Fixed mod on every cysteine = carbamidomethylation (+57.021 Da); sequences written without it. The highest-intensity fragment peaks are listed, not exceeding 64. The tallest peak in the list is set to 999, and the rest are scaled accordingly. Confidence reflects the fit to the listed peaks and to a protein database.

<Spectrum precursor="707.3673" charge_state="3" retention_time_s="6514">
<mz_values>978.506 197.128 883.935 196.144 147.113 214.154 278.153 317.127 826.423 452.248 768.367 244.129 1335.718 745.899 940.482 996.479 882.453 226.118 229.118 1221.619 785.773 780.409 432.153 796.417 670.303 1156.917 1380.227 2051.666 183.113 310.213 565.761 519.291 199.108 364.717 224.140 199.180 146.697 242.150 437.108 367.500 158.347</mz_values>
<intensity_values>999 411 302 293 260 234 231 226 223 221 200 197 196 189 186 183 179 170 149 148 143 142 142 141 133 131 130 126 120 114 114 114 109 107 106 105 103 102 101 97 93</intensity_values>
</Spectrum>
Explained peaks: 147.113 = y1, 199.108 = PT internal, 214.154 = a2, 224.140 = b2-H2O, 229.118 = LD internal, 242.150 = b2, 244.129 = DK internal, 278.153 = y2, 317.127 = CGV internal, 432.153 = DCGV internal, 452.248 = b4-H2O, 519.291 = y4, 745.899 = y13++, 768.367 = b7-H2O, 780.409 = y6, 978.506 = y8, 996.479 = b9-H2O, 1221.619 = y10
Interpretation: QLLDCGVLDKPTFNQLMK (probable, 90%)
Molecular formula: C93H154N24O28S2; Calculated mass: 2119.0806 Da; Precursor mass error: -0.2 ppm; Cleavages seen: 8 of 17; From protein: Desmoplakin b (LOC115591463, A0A671W225); Residues the ladder does not order: Q1-L2, L3-C5, G6-L8, D9-K10, P11-T12, F13-N14, Q15-L16

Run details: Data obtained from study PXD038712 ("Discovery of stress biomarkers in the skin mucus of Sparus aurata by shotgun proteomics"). The sample was obtained from Sparus aurata. Recorded for this sample: material: skin mucus; treatment: hypoxia. Proteins were subjected to digestion with trypsin. Instrument used: Q Exactive.